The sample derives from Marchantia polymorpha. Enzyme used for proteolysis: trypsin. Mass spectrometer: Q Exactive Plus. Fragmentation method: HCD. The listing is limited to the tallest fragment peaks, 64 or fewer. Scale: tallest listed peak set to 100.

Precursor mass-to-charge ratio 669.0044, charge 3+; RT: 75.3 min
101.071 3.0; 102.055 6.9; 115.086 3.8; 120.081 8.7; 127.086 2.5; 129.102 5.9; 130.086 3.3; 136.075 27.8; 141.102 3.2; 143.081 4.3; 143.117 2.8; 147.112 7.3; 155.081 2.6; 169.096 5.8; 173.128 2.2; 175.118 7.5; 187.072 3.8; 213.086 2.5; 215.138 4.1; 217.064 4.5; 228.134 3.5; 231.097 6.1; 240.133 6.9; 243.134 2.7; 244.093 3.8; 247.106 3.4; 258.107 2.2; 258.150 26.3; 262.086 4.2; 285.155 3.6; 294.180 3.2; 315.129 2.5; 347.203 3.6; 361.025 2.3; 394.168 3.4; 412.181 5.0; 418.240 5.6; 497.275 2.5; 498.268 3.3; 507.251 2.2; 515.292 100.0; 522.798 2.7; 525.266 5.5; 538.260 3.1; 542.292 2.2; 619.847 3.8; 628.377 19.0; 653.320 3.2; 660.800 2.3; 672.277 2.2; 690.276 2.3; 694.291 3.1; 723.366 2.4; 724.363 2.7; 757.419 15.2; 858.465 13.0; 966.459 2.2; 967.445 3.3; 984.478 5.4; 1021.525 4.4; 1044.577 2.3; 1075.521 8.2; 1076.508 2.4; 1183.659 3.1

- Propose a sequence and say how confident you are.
  GSIGNLQAGGEYTELPAATR
Reliability: 99%

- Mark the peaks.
  101.07 -> imm(Q) | 102.06 -> imm(E) | 115.09 -> int AA-CO | 136.08 -> imm(Y) | 141.10 -> int PA-CO | 143.08 -> int AA | 169.10 -> int PA | 175.12 -> y(1) | 187.07 -> int GE | 213.09 -> int TE-H2O | 215.14 -> int EL-CO | 228.13 -> int NL | 231.10 -> int TE | 240.13 -> b(3)-H2O | 243.13 -> int EL | 244.09 -> int GGE | 285.16 -> int IGN | 315.13 -> int AGGE | 347.20 -> y(3) | 412.18 -> b(5)-NH3 | 418.24 -> y(4) | 498.27 -> y(5)-NH3 | 515.29 -> y(5) | 525.27 -> b(6)-NH3 | 542.29 -> b(6) | 628.38 -> y(6) | 653.32 -> b(7)-NH3 | 724.36 -> b(8)-NH3 | 757.42 -> y(7) | 858.47 -> y(8) | 966.46 -> b(11)-H2O | 967.45 -> b(11)-NH3 | 984.48 -> b(11) | 1021.53 -> y(9)